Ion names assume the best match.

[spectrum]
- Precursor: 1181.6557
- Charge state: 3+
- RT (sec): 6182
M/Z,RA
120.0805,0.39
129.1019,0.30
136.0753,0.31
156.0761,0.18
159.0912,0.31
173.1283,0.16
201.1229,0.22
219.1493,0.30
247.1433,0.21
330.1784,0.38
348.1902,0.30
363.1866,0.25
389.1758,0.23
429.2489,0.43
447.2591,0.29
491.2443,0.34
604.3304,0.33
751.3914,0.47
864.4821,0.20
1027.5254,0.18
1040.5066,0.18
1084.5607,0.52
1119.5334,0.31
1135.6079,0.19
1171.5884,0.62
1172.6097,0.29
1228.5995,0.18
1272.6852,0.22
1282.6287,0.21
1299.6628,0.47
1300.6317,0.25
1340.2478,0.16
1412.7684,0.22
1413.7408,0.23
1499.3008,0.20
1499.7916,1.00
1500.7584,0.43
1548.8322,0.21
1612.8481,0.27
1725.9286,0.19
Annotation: 120.0805: imm. F, 129.1019: y1-H2O, 136.0753: imm. Y, 173.1283: int. VT-CO, 201.1229: int. VT, 219.1493: a2, 247.1433: b2, 330.1784: b3-H2O, 348.1902: b3, 363.1866: y3, 429.2489: b4-H2O, 447.2591: b4, 491.2443: y4, 604.3304: y5, 751.3914: y6, 864.4821: y7, 1027.5254: y8, 1084.5607: y9, 1135.6079: b11, 1171.5884: y10, 1282.6287: y11-NH3, 1299.6628: y11, 1340.2478: b25^2, 1412.7684: y12, 1499.3008: y27^2, 1499.7916: y13, 1548.8322: y28^2, 1612.8481: y14, 1725.9286: y15
Possible peptides:
1. FVTVVATFGNVQVEKVVLISLQSGYLFIQTDK	0.99
Modified residues: none; Elemental formula: C166H264N38O47; Precursor mass error: +0.5 ppm; Bond coverage: 18 of 31; Species: Bos taurus; Precursor neutral mass: 3541.945 Da

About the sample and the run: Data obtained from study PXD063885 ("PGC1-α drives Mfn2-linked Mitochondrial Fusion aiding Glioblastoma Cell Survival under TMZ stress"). The sample analysed here came from Homo sapiens. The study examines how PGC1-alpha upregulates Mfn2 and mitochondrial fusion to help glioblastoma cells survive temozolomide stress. Digestion protease: trypsin. Precursors were fragmented using HCD; instrument: Orbitrap Exploris 240.